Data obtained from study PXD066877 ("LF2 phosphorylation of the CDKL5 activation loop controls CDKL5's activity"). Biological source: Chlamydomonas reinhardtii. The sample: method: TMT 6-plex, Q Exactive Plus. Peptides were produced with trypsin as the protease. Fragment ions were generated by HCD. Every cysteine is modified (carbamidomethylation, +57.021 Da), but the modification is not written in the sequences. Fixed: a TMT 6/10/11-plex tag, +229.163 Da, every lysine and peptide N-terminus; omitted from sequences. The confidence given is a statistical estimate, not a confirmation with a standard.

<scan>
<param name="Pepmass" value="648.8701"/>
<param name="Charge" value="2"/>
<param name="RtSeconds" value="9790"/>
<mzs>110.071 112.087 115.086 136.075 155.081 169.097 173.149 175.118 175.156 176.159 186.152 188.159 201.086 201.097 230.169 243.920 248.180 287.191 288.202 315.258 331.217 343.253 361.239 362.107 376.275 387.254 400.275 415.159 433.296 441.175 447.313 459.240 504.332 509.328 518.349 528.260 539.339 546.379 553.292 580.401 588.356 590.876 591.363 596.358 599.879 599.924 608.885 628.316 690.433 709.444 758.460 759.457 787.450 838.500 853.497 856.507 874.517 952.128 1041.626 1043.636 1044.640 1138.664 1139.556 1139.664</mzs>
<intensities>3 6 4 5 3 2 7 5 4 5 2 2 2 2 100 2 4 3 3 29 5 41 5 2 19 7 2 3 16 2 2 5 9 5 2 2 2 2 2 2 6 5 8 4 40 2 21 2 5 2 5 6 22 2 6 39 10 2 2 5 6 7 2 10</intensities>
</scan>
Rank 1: LPS[Phospho]VSAGK - confident
Formula: C49[13C]8H100N11[15N]2O18P
Calculated monoisotopic mass: 1295.7256 Da
Mass error: +0.0 ppm
Share of listed intensity explained: 58%
Source protein: Guanylate cyclase domain-containing protein (CHLRE_14g624450v5, A0A2K3CYA8)
Location: 1257-1264
Species: Chlamydomonas reinhardtii
Residues whose order the peaks leave open: P2-S3
Ion assignments:
  376.275 y_1 +K
  433.296 y_2 +G
  504.332 y_3 +A
  591.363 y_4 +S
  690.433 y_5 +V
  343.253 b_1 +L
  759.457 y_6-H3PO4
  856.507 y_7-H3PO4
  509.328 b_3-H3PO4
  315.258 a_1
  599.879 precursor-H3PO4 2+
  230.169 intact tag